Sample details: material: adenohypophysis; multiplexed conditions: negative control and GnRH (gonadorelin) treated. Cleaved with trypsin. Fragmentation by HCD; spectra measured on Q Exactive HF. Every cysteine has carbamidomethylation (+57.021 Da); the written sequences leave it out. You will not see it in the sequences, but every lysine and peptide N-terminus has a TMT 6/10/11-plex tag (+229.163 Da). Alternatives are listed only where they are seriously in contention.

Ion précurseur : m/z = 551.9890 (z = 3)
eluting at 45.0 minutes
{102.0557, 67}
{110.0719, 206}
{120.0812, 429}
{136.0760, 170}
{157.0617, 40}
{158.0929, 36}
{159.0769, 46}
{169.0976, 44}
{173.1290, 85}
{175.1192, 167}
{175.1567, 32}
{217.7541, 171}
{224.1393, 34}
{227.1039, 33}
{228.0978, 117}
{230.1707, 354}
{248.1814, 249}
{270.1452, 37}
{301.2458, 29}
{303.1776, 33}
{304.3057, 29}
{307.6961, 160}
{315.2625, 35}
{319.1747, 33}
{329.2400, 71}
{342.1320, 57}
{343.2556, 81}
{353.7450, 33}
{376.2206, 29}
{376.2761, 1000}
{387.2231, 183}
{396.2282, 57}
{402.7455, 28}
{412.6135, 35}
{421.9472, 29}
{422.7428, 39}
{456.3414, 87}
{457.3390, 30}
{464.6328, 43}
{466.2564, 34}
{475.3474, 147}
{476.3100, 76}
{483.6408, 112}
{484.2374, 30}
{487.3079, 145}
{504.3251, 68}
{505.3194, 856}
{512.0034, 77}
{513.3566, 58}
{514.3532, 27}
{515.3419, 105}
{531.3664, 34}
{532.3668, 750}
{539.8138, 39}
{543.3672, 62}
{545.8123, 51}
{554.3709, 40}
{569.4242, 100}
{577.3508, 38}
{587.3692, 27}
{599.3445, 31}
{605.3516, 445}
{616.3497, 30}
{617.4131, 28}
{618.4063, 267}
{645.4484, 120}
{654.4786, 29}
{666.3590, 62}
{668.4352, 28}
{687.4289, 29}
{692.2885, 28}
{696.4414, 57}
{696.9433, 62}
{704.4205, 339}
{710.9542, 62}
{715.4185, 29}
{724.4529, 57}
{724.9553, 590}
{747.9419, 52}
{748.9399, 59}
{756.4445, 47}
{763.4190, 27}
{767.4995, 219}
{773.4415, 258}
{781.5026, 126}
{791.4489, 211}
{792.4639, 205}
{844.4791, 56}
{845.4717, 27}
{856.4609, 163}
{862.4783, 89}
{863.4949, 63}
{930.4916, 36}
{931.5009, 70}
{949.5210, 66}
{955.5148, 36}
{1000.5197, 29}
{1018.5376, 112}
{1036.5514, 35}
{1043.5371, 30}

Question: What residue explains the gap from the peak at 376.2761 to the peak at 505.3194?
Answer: They sit 129.0433 apart, and that matches glutamate (E) (residue mass 129.0426).

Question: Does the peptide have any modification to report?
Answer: None.

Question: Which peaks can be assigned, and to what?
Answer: y1+ +K at 376.2761; y2+ +E at 505.3194; y3+ +L at 618.4063; y5+ +SS at 792.4639; y6+ +A at 863.4949; b1+ +V at 329.2400; b2+ +F at 476.3100; b3+ +E at 605.3516; b4+ +V at 704.4205; b5+ +S at 791.4489; b6+ +A at 862.4783; b7+ +S at 949.5210; b8+ +S at 1036.5514; y2-H2O+ at 487.3079; y4-H2O+ at 687.4289; b5-H2O+ at 773.4415; b6-H2O+ at 844.4791; b7-H2O+ at 931.5009; b8-H2O+ at 1018.5376; a1+ at 301.2458; a3+ at 577.3508; internal SA at 159.0769; imm(E) at 102.0557; imm(F) at 120.0812; whole tag at 230.1707

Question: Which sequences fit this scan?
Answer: VFEVSASSLEK, firm

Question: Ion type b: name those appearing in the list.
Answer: b1, b2, b3, b4, b5, b6, b7 and b8.

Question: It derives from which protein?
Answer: Leucine--tRNA ligase, cytoplasmic (Lars1, Q5PPJ6), residues 29 to 39; the same sequence is also encoded elsewhere (other genes: 1).